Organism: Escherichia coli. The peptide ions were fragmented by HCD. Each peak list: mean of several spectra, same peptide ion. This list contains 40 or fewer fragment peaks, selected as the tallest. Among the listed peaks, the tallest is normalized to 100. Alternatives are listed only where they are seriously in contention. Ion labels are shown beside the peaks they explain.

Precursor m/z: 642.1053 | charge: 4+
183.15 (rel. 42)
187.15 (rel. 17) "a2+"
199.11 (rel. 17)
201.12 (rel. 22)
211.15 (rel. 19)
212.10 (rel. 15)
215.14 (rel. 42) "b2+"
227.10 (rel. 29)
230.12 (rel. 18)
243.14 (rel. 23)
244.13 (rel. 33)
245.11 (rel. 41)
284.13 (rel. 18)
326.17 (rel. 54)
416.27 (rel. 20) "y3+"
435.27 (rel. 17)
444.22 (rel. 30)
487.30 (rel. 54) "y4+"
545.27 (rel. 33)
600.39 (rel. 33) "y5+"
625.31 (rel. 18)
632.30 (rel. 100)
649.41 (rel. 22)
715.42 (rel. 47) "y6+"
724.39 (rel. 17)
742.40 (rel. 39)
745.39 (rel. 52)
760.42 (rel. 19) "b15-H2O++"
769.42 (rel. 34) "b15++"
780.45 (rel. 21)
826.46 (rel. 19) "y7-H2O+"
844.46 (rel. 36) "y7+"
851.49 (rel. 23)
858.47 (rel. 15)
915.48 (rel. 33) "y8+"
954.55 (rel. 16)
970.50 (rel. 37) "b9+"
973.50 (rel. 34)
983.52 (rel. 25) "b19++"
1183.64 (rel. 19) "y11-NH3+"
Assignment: LTDADRNALKGPITALAEDLAQLR
Confidence: probable, 90%
Alternatives: none in contention
Intensity explained: 36%
Bonds covered: 9 of 23
Organism: Escherichia coli